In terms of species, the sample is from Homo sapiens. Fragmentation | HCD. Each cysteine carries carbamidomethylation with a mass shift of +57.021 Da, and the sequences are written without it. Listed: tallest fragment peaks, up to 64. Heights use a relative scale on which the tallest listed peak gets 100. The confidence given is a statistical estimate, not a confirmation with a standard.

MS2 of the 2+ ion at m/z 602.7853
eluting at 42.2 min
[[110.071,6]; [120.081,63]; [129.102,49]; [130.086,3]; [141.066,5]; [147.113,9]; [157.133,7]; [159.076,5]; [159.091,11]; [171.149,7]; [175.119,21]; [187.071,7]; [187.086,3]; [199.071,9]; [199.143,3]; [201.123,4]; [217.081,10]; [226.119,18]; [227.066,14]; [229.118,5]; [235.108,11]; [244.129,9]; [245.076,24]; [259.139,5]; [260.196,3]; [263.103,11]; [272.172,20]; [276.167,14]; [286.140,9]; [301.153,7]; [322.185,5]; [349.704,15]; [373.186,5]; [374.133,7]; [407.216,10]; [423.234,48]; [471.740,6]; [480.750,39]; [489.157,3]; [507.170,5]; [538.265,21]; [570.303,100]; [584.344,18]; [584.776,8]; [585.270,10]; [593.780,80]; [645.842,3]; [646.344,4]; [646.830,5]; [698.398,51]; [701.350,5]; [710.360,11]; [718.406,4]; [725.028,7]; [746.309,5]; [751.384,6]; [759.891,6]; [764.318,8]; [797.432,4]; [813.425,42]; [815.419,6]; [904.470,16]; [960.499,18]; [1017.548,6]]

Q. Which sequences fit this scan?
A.
* EN(deam)FDKFFTR, almost certain, 99%

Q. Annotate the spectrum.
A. 570.303 y4 | 593.780 precursor-H2O++ | 120.081 imm(F) | 698.398 y5 | 423.234 y3 | 813.425 y6 | 480.750 y7++ | 245.076 b2 | 175.119 y1 | 538.265 y8++ | 960.499 y7 | 349.704 y5++ | 276.167 y2 | 227.066 b2-H2O | 263.103 internal N(deam)F | 235.108 internal N(deam)F-CO | 407.216 y6++ | 217.081 a2 | 244.129 internal DK | 764.318 b6-H2O | 374.133 b3-H2O | 471.740 y7-H2O++ | 259.139 y2-NH3 | 507.170 b4 | 489.157 b4-H2O